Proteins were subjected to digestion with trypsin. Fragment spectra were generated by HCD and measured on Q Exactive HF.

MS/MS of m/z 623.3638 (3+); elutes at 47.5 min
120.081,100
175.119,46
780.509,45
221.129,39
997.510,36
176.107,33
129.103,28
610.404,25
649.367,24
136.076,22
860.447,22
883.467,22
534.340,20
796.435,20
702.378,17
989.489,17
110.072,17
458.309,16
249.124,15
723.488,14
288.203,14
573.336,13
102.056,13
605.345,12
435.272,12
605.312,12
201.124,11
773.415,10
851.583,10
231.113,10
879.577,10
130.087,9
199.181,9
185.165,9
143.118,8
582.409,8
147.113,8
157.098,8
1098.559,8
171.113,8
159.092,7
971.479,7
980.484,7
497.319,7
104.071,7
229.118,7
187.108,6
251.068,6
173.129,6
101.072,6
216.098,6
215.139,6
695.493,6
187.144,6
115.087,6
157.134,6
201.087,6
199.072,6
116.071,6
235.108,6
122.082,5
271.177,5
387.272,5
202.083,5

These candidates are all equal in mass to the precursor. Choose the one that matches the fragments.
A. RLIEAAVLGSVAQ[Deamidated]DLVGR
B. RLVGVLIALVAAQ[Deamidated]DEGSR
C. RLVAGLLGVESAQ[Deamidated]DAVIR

C, i.e. RLVAGLLGVESAQ[Deamidated]DAVIR.

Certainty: 99%
Fragment ions: imm(E) (102.06) | y1 (175.12) | y2-NH3 (271.18) | y2 (288.20) | y3 (387.27) | y4 (458.31) | b5 (497.32) | y5 (573.34) | a6 (582.41) | b6 (610.40) | a7 (695.49) | y6 (702.38) | b7 (723.49) | y7 (773.42) | b8 (780.51) | a9 (851.58) | y8 (860.45) | b9 (879.58) | y9-H2O (971.48) | y9 (989.49)